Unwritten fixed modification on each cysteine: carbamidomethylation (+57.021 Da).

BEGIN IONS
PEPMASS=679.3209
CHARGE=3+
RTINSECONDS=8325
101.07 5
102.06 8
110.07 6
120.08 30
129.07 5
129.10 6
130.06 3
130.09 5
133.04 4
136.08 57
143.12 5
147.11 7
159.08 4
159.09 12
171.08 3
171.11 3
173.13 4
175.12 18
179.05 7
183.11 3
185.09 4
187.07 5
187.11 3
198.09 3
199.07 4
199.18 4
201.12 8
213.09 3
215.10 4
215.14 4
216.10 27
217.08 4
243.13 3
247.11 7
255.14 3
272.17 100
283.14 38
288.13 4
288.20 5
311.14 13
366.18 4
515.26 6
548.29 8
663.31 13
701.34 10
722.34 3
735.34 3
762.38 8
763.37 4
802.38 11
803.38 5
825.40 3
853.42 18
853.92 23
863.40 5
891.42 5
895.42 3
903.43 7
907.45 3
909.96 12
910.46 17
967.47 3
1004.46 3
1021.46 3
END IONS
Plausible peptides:
#1 YFLN[+0.9840]HIDQTTTWQDPR (leaning, 65%)
#2 YFLNHIDQ[+0.9840]TTTWQDPR (doubtful, 35%)
The fragments leave the site open.
Observed mass: 2034.941 Da
Annotated peaks (best match): 272.17 is y2 | 136.08 is Y immonium | 283.14 is a2 | 120.08 is F immonium | 175.12 is y1 | 311.14 is b2 | 159.09 is W immonium | 802.38 is y6 | 701.34 is y5 | 903.43 is y7 | 515.26 is y4 | 110.07 is H immonium | 863.40 is y14++ | 101.07 is Q immonium | 185.09 is DP-CO internal | 366.18 is LN[+0.9840]H internal | 288.13 is TW internal | 1004.46 is y8 | 213.09 is DP internal | 255.14 is y2-NH3

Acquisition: This sample is of Homo sapiens origin. Sample conditions: material: colorectal tissue, microdissected cells (FFPE); clinical group: adenoma. The protein sample was treated with trypsin for digestion. The fragmentation method was HCD.